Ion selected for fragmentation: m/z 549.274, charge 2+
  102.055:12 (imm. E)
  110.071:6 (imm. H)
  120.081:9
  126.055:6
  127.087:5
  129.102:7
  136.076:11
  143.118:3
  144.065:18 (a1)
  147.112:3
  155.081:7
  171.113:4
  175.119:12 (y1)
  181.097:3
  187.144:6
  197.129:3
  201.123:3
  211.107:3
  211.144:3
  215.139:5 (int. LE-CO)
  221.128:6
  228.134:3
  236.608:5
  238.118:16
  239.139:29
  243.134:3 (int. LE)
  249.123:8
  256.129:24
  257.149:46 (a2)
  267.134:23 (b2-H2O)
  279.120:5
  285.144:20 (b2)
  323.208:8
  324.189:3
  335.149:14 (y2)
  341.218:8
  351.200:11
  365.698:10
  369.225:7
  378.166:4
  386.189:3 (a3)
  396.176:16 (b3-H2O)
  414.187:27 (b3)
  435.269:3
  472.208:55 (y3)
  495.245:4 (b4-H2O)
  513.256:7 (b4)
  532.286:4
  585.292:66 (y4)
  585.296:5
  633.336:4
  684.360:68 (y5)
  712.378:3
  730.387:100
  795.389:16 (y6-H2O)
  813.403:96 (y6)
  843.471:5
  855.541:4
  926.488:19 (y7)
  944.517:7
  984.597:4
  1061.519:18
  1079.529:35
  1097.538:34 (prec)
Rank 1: [+42.0106]-ELEVIHC[+57.0215]R (confidence 0.70)
Neutral mass: 1096.533 Da

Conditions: The sample was obtained from Nicotiana benthamiana. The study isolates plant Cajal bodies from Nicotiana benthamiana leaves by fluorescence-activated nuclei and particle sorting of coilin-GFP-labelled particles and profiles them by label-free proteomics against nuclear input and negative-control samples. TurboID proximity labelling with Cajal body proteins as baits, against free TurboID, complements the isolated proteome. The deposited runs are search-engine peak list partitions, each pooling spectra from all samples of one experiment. The sample: material: leaf nuclear fractions and isolated Cajal bodies; extract: fluorescence-activated sorted nuclei and particles, crosslink reversed; method: label-free, Orbitrap Exploris 480, top20 HCD; pooled peak list. Protease: trypsin. Multiply charged fragments may be listed at their singly charged m/z, since the data were charge-deconvoluted.